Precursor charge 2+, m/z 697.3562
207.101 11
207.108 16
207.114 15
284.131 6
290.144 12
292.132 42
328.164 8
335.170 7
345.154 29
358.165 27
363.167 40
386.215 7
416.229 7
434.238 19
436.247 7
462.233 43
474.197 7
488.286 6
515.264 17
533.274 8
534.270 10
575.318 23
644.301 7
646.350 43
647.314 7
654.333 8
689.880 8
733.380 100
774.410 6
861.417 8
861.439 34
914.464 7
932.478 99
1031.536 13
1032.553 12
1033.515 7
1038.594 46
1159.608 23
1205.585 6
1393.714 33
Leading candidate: SFGAVAQSALTADR
Confidence: 99%
Modified residues: none
Formula: C59H96N18O21
Share of listed intensity explained: 71%
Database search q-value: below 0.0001
Organism: Caulobacter vibrioides
Order not shown by the fragments: S1-F2, D13-R14
Fragment assignments:
207.101 11 = unknown
207.108 16 = unknown
207.114 15 = a2
284.131 6 = unknown
290.144 12 = y2
292.132 42 = b3
328.164 8 = unknown
335.170 7 = a4
345.154 29 = b4-H2O
358.165 27 = unknown
363.167 40 = b4
386.215 7 = unknown
416.229 7 = unknown
434.238 19 = a5
436.247 7 = unknown
462.233 43 = b5
474.197 7 = unknown
488.286 6 = unknown
515.264 17 = b6-H2O
533.274 8 = b6
534.270 10 = unknown
575.318 23 = y5
644.301 7 = b7-NH3
646.350 43 = y6
647.314 7 = unknown
654.333 8 = unknown
689.880 8 = unknown
733.380 100 = y7
774.410 6 = unknown
861.417 8 = unknown
861.439 34 = y8
914.464 7 = b10-H2O
932.478 99 = b10
1031.536 13 = y10
1032.553 12 = unknown
1033.515 7 = b11
1038.594 46 = unknown
1159.608 23 = y12
1205.585 6 = unknown
1393.714 33 = unknown

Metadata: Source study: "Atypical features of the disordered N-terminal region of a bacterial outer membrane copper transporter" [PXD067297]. Organism of origin: Caulobacter vibrioides NA1000. Recorded for this sample: strain: NA1000; medium: PYE. Protein cleavage by trypsin. Source instrument: timsTOF Pro.